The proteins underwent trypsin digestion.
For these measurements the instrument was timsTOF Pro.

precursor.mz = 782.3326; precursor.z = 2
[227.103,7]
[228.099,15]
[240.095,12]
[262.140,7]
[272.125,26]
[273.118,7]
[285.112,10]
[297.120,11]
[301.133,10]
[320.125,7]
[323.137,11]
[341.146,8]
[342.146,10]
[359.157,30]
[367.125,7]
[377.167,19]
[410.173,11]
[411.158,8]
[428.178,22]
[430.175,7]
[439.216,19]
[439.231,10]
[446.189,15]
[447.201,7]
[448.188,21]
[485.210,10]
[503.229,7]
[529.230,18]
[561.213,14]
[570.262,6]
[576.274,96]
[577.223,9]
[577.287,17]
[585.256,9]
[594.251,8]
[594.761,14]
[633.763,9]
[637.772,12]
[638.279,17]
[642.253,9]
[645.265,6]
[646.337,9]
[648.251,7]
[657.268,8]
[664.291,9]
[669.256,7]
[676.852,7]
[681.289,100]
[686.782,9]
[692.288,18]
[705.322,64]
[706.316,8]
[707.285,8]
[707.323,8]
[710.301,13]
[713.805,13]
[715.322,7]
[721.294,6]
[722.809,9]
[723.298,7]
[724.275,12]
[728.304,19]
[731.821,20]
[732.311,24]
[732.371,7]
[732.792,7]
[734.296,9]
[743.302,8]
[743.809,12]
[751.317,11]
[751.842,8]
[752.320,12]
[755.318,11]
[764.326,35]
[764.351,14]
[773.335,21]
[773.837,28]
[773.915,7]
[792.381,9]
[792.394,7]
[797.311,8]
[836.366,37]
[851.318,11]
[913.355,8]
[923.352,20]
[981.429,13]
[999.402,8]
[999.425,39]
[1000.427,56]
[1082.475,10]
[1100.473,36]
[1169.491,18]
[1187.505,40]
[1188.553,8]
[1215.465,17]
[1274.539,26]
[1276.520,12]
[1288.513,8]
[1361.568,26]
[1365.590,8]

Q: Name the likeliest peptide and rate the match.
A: TTSSSTYMEHYEK
Confidence in the match: 99%

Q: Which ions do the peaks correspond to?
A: 262.14 (a3), 272.13 (b3-H2O), 359.16 (b4-H2O), 377.17 (b4), 410.17 (y6-NH3(2+)), 430.18 (internal EHY), 439.22 (y3), 446.19 (b5-H2O), 561.21 (internal YMEH), 576.27 (y4), 585.26 (y9-H2O(2+)), 594.25 (y9(2+)), 637.77 (y10(2+)), 638.28 (y10(2+)+i), 681.29 (y11(2+)), 705.32 (y5), 710.30 (b7-H2O), 722.81 (y12-H2O(2+)), 723.30 (y12-NH3(2+)), 728.30 (b7), 773.34 (precursor-H2O(2+)), 773.84 (precursor-H2O(2+)+i), 836.37 (y6), 999.43 (y7), 1100.47 (y8), 1169.49 (y9-H2O), 1187.51 (y9), 1274.54 (y10), 1288.51 (b11), 1361.57 (y11)

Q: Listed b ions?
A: b4, b7 and b11.

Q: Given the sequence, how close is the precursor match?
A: The deviation from the calculated m/z of 782.3352 is -3.3 ppm.

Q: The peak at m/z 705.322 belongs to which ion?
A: The ion observed at m/z 705.322 is y5. It represents the last 5 residues (EHYEK), charge 1+.